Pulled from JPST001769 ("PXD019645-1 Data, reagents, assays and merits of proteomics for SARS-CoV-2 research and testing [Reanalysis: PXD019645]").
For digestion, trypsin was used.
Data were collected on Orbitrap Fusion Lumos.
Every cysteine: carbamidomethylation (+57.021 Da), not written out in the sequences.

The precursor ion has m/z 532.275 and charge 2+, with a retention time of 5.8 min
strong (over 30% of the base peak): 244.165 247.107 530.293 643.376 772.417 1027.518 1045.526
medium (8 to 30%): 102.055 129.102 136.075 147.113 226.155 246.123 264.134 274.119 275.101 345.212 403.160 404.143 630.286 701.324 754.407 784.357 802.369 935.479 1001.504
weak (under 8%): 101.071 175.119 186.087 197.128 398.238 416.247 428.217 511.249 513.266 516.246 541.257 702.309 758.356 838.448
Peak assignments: 101.071 (a1); 102.055 (imm. E); 129.102 (y1-H2O); 136.075 (imm. Y); 147.113 (y1); 186.087 (int. NA); 226.155 (y2-H2O); 244.165 (y2); 264.134 (a2); 274.119 (b2-H2O); 275.101 (b2-NH3); 345.212 (y3); 398.238 (y4-H2O); 403.160 (b3-H2O); 404.143 (b3-NH3); 416.247 (y4); 513.266 (y5-NH3); 516.246 (b4-H2O); 530.293 (y5); 630.286 (b5-H2O); 643.376 (y6); 701.324 (b6-H2O); 702.309 (b6-NH3); 754.407 (y7-H2O); 772.417 (y7); 802.369 (b7-H2O); 935.479 (y8)
ID: QYEINATPK (confident)
Theoretical neutral mass: 1062.5346 Da; Matched intensity: 67%; Bond coverage: 8 of 8; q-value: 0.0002; Precursor neutral mass: 1062.535 Da